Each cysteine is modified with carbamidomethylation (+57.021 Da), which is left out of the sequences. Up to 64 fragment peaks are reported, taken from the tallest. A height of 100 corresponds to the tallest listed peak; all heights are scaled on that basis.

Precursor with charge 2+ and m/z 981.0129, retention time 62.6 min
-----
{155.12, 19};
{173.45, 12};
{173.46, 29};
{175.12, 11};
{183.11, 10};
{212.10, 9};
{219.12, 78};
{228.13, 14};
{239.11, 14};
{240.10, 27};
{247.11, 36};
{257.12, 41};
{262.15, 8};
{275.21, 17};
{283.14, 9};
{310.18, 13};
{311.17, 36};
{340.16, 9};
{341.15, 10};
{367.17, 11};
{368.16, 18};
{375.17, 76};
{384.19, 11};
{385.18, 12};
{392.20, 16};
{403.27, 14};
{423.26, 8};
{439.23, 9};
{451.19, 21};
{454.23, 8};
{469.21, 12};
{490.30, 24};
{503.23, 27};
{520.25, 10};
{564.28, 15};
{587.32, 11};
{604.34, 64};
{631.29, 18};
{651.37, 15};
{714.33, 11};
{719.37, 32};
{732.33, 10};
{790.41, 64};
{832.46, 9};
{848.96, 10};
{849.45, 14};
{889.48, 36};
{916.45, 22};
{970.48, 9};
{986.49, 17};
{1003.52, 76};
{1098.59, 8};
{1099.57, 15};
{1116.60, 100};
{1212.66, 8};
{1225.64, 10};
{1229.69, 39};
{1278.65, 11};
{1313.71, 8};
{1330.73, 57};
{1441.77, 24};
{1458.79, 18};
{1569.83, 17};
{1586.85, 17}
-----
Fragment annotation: 183.11: b_2-CH4SO+, 219.12: a_2+, 228.13: internal VQ, 247.11: b_2+, 257.12: internal QQ, 275.21: y_2+, 311.17: b_3-CH4SO+, 375.17: b_3+, 385.18: internal QQQ, 403.27: y_4+, 439.23: b_4-CH4SO+, 490.30: y_5+, 503.23: b_4+, 587.32: y_6-NH3+, 604.34: y_6+, 631.29: b_5+, 714.33: b_6-H2O+, 719.37: y_7+, 732.33: b_6+, 790.41: y_8+, 848.96: y_16-H2O++, 849.45: y_16-NH3++, 889.48: y_9+, 986.49: y_10-NH3+, 1003.52: y_10+, 1098.59: y_11-H2O+, 1099.57: y_11-NH3+, 1116.60: y_11+, 1212.66: y_12-NH3+, 1229.69: y_12+, 1313.71: y_13-NH3+, 1330.73: y_13+, 1441.77: y_14-NH3+, 1458.79: y_14+, 1569.83: y_15-NH3+, 1586.85: y_15+
Matches:
* M(ox)VQQQTILNVADNSGAKK: 99%
PTMs: oxidation on M1; Molecular formula: C81H141N25O29S; Precursor mass error: +3.3 ppm; Share of listed intensity explained: 74%; Cleavages seen: 14 of 17; Source protein: Large ribosomal subunit protein uL14 (rplN, Q8RIG5); Protein positions: 1-18; Organism: Fusobacterium nucleatum

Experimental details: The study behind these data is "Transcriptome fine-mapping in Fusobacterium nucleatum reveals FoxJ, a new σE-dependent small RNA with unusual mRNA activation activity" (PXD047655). In terms of species, the sample is from Fusobacterium nucleatum subsp. nucleatum ATCC 23726. Experimental condition: strain: ATCC 23726; material: cells; genome: NZ_CP028109.1. Protease for the digest: trypsin. Instrument used: Orbitrap Fusion. Fragmentation used: HCD.